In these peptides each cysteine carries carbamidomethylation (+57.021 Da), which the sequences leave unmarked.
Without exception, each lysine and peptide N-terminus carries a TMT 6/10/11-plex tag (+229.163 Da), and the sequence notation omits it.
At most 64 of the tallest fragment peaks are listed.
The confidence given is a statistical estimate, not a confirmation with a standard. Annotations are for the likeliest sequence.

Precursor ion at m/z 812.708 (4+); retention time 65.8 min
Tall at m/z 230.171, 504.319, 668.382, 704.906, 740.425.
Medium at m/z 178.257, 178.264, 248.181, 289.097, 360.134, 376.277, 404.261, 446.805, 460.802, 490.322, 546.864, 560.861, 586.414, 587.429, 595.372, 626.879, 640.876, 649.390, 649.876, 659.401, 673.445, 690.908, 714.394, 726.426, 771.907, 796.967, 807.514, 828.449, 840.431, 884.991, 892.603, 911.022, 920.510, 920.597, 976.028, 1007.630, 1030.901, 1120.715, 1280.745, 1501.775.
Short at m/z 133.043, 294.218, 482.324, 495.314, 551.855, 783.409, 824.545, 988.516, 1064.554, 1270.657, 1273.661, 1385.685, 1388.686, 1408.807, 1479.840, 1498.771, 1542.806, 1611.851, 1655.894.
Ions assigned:
* 376.277 = y1
* 668.382 = y3
* 783.409 = y4
* 840.431 = y5
* 649.876 = y7(2+)
* 714.394 = y8(2+)
* 1542.806 = y9
* 771.907 = y9(2+)
* 1655.894 = y10
* 828.449 = y10(2+)
* 884.991 = y11(2+)
* 920.510 = y12(2+)
* 1064.554 = y14(2+)
* 587.429 = b1
* 294.218 = b1(2+)
* 807.514 = b3
* 404.261 = b3(2+)
* 920.597 = b4
* 460.802 = b4(2+)
* 1007.630 = b5
* 504.319 = b5(2+)
* 1120.715 = b6
* 560.861 = b6(2+)
* 1280.745 = b7
* 640.876 = b7(2+)
* 1408.807 = b8
* 704.906 = b8(2+)
* 1479.840 = b9
* 740.425 = b9(2+)
* 796.967 = b10(2+)
* 911.022 = b12(2+)
* 976.028 = y13-17(2+)
* 495.314 = b5-18(2+)
* 551.855 = b6-18(2+)
* 892.603 = a4
* 289.097 = internal-CQ
* 360.134 = internal-CQA
* 133.043 = imm. C(cam)
* 230.171 = whole tag
Peptide call: KYGISLCQAILDETKGDYEK
How sure: very high
PTMs: only the fixed ones; Chemical formula: C134[13C]16H243N29[15N]4O43S; Theoretical neutral mass: 3246.7981 Da; Matched intensity: 72%; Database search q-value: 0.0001; Protein: Annexin (Anxa1, G3I5L3); Location: 318-337; Residues the ladder does not order: Y2-G3, T14-K15, Y18-E19

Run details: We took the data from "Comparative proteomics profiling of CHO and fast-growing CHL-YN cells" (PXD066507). This sample is of Cricetulus griseus origin. The study compares the proteomes of antibody-producing Chinese hamster lung (CHL-YN) cells, antibody-producing CHO-K1 cells and Chinese hamster lung tissue. The aim is to find which features of the fast-growing CHL-YN host come from the tissue and which are unique to the cell line. Biological triplicates of each group were TMT10plex-labelled, pooled and fractionated into 24 fractions, so each run holds all groups. Recorded for this sample: tmt channels: CHO-K1-IgG cells, CHL-YN-IgG cells, lung tissue (triplicates); fraction: 24. Cleaved with trypsin. Fragment spectra were generated by HCD and measured on Orbitrap Fusion Lumos.